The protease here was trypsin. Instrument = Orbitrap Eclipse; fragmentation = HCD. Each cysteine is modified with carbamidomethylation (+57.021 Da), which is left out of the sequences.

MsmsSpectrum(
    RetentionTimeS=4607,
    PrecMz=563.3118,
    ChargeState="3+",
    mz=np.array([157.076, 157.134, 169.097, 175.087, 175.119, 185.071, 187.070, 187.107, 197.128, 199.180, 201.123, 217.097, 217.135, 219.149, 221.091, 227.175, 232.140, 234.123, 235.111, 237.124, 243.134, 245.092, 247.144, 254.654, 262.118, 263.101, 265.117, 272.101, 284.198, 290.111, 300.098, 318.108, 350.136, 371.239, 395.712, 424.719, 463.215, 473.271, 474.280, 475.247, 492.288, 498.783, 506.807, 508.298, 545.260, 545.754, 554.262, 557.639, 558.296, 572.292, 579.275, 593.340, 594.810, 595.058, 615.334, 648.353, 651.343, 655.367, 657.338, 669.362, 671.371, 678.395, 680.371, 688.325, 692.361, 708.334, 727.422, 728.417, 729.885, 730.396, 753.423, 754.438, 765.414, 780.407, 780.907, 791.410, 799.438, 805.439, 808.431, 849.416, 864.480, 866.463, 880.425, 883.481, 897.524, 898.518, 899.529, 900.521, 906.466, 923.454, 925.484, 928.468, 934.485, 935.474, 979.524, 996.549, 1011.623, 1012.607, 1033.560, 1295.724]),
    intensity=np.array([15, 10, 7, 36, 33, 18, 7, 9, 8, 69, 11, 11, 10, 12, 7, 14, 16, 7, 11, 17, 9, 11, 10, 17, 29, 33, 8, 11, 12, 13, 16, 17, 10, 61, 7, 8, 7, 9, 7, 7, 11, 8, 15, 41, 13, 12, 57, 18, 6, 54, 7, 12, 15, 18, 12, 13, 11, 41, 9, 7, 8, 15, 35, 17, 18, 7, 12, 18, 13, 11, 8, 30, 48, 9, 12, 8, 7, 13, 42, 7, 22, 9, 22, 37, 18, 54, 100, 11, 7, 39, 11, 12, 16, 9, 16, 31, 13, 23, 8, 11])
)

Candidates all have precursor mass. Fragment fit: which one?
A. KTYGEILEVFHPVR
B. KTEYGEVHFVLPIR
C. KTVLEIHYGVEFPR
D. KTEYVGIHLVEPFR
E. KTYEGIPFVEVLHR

A, sequence KTYGEILEVFHPVR. b and y ions matched: 18 for A, 5 for B, 3 for C, 3 for D and 9 for E.

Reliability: very strong, 99%
Fragment annotation:
| m/z | ion |
|---|---|
| 175.119 | y1+ |
| 371.239 | y3+ |
| 508.298 | y4+ |
| 254.654 | y4++ |
| 655.367 | y5+ |
| 754.438 | y6+ |
| 883.481 | y7+ |
| 996.549 | y8+ |
| 498.783 | y8++ |
| 1295.724 | y11+ |
| 648.353 | y11++ |
| 729.885 | y12++ |
| 780.407 | y13++ |
| 579.275 | b5+ |
| 692.361 | b6+ |
| 805.439 | b7+ |
| 934.485 | b8+ |
| 1033.560 | b9+ |
| 866.463 | y7-NH3+ |
| 979.524 | y8-NH3+ |
| 557.639 | precursor-NH3+++ |
| 350.136 | internal YGE |
| 463.215 | internal YGEI |
| 780.907 | y13++ M+1 |